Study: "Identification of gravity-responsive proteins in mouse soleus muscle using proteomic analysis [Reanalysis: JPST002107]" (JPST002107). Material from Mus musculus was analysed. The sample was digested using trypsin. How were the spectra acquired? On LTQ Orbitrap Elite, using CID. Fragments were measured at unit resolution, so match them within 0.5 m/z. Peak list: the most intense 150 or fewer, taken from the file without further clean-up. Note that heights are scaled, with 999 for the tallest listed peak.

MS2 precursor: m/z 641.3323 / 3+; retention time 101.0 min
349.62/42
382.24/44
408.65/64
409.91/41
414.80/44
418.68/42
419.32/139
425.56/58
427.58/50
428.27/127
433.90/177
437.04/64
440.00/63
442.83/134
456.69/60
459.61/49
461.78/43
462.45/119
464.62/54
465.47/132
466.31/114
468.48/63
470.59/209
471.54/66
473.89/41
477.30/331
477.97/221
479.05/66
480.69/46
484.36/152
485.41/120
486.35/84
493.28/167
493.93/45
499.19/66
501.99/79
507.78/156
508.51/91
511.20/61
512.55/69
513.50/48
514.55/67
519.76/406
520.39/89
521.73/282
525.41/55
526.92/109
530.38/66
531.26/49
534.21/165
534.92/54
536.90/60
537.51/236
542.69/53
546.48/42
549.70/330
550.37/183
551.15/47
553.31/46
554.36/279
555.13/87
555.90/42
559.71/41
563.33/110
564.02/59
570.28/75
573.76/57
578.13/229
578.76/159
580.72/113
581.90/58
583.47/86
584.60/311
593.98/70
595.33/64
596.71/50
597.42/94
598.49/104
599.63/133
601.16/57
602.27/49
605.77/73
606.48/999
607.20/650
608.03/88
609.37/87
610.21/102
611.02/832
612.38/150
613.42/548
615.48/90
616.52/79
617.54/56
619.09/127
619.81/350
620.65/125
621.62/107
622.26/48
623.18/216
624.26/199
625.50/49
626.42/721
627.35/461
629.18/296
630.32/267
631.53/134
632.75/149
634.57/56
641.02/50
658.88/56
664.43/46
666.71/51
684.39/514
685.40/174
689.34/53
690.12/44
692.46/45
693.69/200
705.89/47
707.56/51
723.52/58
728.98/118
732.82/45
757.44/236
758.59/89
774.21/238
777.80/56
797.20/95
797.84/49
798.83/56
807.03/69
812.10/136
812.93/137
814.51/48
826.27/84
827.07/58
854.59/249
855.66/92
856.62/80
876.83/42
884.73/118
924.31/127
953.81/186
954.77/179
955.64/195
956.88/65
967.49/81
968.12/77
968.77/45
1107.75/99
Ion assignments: no assignments
Leading candidate: none found